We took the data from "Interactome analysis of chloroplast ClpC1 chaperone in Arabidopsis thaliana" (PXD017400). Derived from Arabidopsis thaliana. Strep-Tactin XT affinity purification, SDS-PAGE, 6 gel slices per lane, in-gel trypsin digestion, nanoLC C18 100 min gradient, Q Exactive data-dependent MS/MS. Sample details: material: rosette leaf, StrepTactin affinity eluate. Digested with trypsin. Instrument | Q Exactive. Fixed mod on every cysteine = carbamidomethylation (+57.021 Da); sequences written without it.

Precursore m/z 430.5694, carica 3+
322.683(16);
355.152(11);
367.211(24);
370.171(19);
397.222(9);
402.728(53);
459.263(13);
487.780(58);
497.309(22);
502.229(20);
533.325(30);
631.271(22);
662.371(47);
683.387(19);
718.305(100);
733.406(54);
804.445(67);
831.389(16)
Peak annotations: 533.325 y4, 662.371 y5, 733.406 y6, 367.211 y6++, 804.445 y7, 402.728 y7++, 459.263 y8++, 487.780 y9++, 322.683 y5-H2O++
Peptide: ESVGLAAEMVKR (almost certain)
PTMs: none
Error: +4.2 ppm
Share of listed intensity explained: 60%
Bond coverage: 6 of 11
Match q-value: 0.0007
From protein: (thale cress) hypothetical protein (At3g29240, A0A384KBC8)
Location: 238-249
Taxon: Arabidopsis thaliana
Residues the ladder does not order: E1-V3, M9-R12